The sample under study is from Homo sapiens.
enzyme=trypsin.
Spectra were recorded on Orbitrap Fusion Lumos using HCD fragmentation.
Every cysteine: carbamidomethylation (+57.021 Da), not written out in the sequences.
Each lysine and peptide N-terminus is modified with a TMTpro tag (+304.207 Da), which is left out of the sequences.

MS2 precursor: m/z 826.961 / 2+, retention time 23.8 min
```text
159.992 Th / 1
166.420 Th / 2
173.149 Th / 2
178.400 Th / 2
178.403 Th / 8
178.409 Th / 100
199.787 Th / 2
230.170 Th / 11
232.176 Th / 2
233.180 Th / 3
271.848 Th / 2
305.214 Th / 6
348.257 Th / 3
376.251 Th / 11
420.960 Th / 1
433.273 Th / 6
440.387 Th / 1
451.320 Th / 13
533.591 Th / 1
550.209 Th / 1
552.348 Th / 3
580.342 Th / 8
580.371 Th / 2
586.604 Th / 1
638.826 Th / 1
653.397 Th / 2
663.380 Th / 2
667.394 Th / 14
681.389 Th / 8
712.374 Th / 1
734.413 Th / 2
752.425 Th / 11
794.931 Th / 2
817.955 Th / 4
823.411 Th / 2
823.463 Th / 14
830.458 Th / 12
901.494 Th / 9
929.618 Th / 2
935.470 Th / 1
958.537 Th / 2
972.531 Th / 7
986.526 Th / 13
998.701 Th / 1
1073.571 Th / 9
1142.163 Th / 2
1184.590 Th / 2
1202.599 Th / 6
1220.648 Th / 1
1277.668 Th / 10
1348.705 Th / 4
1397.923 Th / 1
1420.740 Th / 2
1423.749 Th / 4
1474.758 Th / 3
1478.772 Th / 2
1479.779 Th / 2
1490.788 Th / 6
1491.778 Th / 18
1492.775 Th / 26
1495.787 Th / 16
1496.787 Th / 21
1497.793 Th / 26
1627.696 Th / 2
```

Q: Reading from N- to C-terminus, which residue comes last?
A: K, lysine.

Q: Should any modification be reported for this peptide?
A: None.

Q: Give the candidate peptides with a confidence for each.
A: AGFTAAYSEK (confidence 99%)

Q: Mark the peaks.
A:
ion	m/z
tag ion	305.214
a1	348.257
b1	376.251
b2	433.273
y1	451.320
a3	552.348
b3	580.342
a4	653.397
b4-18	663.380
y3	667.394
b4	681.389
b5-18	734.413
b5	752.425
prec-18^2	817.955
b6	823.463
y4	830.458
y5	901.494
a7	958.537
y6	972.531
b7	986.526
b9-18	1184.590
b9	1202.599
y8	1220.648
y9	1277.668

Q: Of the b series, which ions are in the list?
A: b1, b2, b3, b4, b5, b6, b7 and b9.

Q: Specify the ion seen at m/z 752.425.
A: m/z 752.425 represents b5, namely the first 5 residues (AGFTA), charge 1+.

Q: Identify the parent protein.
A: Cation-independent mannose-6-phosphate receptor (IGF2R, P11717), residues 1536 to 1545.

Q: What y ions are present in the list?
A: y1, y3, y4, y5, y6, y8 and y9.